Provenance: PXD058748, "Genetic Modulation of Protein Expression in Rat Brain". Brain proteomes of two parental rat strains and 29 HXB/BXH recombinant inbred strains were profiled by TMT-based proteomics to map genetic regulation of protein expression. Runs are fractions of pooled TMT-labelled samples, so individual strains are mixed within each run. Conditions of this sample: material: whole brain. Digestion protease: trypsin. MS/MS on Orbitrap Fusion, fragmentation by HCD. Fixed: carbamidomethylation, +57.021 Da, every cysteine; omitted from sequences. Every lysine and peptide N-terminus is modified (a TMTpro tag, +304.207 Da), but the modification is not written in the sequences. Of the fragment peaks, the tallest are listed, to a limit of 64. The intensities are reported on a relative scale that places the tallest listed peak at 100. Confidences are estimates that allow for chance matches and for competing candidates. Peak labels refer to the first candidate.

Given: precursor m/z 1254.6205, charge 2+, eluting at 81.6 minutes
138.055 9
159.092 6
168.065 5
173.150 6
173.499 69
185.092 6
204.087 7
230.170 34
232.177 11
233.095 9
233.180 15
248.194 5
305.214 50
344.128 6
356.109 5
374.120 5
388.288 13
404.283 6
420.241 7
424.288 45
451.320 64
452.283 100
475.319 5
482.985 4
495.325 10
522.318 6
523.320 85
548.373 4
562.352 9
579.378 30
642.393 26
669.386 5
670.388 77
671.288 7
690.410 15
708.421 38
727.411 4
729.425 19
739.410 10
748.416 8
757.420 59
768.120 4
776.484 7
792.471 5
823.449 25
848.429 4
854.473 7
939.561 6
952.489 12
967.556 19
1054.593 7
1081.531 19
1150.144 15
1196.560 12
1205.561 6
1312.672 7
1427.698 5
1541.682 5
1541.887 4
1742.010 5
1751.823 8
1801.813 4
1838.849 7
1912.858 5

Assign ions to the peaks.
y1 +K at 451.320, y2 +Q at 579.378, y3 +E at 708.421, y4 +D at 823.449, y5 +E at 952.489, y6 +E at 1081.531, y7 +D at 1196.560, y10 +SEE at 1541.682, y12 +PL at 1751.823, y13 +S at 1838.849, b1 +F at 452.283, b2 +A at 523.320, b3 +F at 670.388, b4 +S at 757.420, b5 +P at 854.473, b6 +L at 967.556, b7 +S at 1054.593, b9 +EE at 1312.672, b10 +D at 1427.698, y2-NH3 at 562.352, y3-H2O at 690.410, b4-H2O at 739.410, a1 at 424.288, a2 at 495.325, a3 at 642.393, a4 at 729.425, a6 at 939.561, int. SP at 185.092, int. EED-H2O at 356.109, int. EED at 374.120, int. PLSEED at 671.288, tag ion at 305.214

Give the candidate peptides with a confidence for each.
FAFSPLSEEDEEDEQK
Certainty: almost certain, 99%

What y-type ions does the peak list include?
y1, y2, y3, y4, y5, y6, y7, y10, y12 and y13.